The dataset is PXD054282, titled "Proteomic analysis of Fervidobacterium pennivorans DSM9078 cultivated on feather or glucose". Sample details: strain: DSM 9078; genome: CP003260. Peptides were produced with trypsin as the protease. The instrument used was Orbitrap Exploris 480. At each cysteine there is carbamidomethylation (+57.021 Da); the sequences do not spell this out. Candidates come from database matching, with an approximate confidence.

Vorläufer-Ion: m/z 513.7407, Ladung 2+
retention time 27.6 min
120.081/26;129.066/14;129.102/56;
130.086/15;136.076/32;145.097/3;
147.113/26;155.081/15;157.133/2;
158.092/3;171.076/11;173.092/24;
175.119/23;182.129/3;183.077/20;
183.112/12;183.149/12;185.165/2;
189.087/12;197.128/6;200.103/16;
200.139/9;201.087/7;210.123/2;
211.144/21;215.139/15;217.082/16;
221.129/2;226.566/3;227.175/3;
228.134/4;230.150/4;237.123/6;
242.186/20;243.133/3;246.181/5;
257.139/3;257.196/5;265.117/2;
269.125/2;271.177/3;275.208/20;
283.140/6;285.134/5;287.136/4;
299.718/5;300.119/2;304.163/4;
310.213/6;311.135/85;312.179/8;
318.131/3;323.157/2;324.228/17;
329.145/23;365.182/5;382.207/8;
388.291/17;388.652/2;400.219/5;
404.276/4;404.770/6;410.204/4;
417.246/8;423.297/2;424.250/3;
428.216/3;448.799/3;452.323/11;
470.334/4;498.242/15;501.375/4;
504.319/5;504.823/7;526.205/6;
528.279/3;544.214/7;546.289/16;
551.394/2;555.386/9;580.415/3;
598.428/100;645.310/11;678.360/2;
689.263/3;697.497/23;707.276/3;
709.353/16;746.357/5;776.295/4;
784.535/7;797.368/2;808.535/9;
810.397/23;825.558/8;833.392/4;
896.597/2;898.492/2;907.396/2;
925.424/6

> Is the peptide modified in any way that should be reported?
None.

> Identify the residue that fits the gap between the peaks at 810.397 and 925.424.
The observed gap, 115.027, agrees with the residue mass of aspartate (D), 115.027.

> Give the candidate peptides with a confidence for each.
TDTYEIER
Certainty: secure

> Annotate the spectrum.
136.076 [Imm-Y] | 158.092 [y1-NH3] | 175.119 [y1] | 189.087 [a2] | 217.082 [b2] | 287.136 [y2-NH3] | 300.119 [b3-H2O] | 304.163 [y2] | 318.131 [b3] | 400.219 [y3-NH3] | 417.246 [y3] | 528.279 [y4-H2O] | 546.289 [y4] | 709.353 [y5] | 810.397 [y6] | 925.424 [y7]

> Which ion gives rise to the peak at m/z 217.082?
For m/z 217.082, the assignment is b2: the first 2 residues (TD), charge 1+.

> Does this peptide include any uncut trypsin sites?
There are none.

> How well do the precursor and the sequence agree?
The m/z calculates to 513.7406, so the error is +0.3 ppm.

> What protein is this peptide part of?
Coenzyme A biosynthesis bifunctional protein CoaBC (coaBC, H9UDH5), residues 57 to 64.